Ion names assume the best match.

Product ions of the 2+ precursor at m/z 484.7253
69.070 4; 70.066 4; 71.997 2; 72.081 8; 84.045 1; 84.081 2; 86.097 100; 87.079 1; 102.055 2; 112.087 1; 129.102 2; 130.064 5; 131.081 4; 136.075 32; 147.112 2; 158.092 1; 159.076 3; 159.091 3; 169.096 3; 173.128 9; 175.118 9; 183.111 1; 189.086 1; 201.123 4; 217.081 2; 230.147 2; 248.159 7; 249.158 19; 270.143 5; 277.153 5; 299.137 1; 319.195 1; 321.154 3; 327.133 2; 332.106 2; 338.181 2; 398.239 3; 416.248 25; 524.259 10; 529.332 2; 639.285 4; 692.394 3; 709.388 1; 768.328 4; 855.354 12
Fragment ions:
y1	175.118
y2	338.181
y3	524.259
y4	639.285
y5	768.328
y6	855.354
b2	201.123
y1-NH3	158.092
y2-NH3	321.154
b2-H2O	183.111
a2	173.128
int(SE-CO)	189.086
int(SE)	217.081
int(SED)	332.106
Imm-E-H2O	84.045
Imm-L/I	86.097
Imm-E	102.055
Imm-R-NH3	112.087
Imm-Y	136.075
Imm-W	159.091
Match: ISEDWYR, 99%
Chemical formula: C44H61N11O14; Explained intensity: 63%; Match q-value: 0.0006; Protein match: Glucose-1-phosphate adenylyltransferase (glgC1, A0A0K2GD78); Precursor neutral mass: 967.436 Da
Likely also present: LYYIPATK, charge 2, m/z 484.77; its peaks: y1 147.112, y2 248.159, b2 277.153, y3 319.195, y4 416.248, y5 529.332, y6 692.394

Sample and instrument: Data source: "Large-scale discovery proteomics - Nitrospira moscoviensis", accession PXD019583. The sample is from Nitrospira moscoviensis. Recorded for this sample: run type: fraction series; strain: M-1; genome: NZ_CP011801.1; material: cells; medium: NOB mineral salts medium with nitrite; setting: membrane bioreactor, steady state; extract: soluble protein fraction, high pH reversed-phase fractionated; fraction: high pH fraction 3. Peptides were produced with trypsin as the protease. MS used: Q Exactive.